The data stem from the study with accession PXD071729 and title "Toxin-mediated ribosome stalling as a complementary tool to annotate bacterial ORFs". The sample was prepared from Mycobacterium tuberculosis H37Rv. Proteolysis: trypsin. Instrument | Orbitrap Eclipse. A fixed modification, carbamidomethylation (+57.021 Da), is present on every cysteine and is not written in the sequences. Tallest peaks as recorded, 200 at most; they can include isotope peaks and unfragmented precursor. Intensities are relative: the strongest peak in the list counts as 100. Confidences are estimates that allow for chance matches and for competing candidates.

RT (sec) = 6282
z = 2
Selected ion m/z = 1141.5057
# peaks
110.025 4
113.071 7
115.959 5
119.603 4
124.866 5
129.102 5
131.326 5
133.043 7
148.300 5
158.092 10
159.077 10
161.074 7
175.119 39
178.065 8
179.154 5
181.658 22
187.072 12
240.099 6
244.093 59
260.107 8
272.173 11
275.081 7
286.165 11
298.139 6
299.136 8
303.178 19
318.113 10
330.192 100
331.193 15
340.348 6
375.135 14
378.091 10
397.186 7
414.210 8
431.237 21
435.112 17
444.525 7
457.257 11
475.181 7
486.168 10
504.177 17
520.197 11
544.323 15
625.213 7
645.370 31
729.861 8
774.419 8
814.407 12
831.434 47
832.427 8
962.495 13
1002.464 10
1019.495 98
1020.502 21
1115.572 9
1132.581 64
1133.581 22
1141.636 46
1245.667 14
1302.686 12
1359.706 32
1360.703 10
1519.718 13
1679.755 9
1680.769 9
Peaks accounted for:
| m/z | ion |
|---|---|
| 175.119 | y1 |
| 303.178 | y2 |
| 431.237 | y3 |
| 544.323 | y4 |
| 645.370 | y5 |
| 774.419 | y6 |
| 831.434 | y7 |
| 1019.495 | y9 |
| 1132.581 | y10 |
| 1245.667 | y11 |
| 1302.686 | y12 |
| 1359.706 | y13 |
| 1679.755 | y15 |
| 187.072 | b2 |
| 244.093 | b3 |
| 375.135 | b4 |
| 504.177 | b5 |
| 158.092 | y1-17 |
| 414.210 | y3-17 |
| 814.407 | y7-17 |
| 1002.464 | y9-17 |
| 486.168 | b5-18 |
| 159.077 | a2 |
| 260.107 | int. VC |
| 275.081 | int. CGG |
| 318.113 | int. GME |
| 378.091 | int. CCG |
| 435.112 | int. CCGG |
| 133.043 | immonium C(cam) |
| 1020.502 | y9 M+1 |
| 1133.581 | y10 M+1 |
| 1360.703 | y13 M+1 |
| 1680.769 | y15 M+1 |
Proposed sequence: DAGMEVCCGGILGMGETLQQR
Confidence: 0.99
Not ruled out: n/a
Modified residues: only the fixed ones; Elemental formula: C90H152N28O33S4; Error: +0.4 ppm; Explained intensity: 64%; Bond coverage: 17 of 20; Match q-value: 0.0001; Source protein: Biotin synthase (bioB, P9WPQ7); Location: 214-234; Taxon: Mycobacterium tuberculosis; Observed mass: 2280.997 Da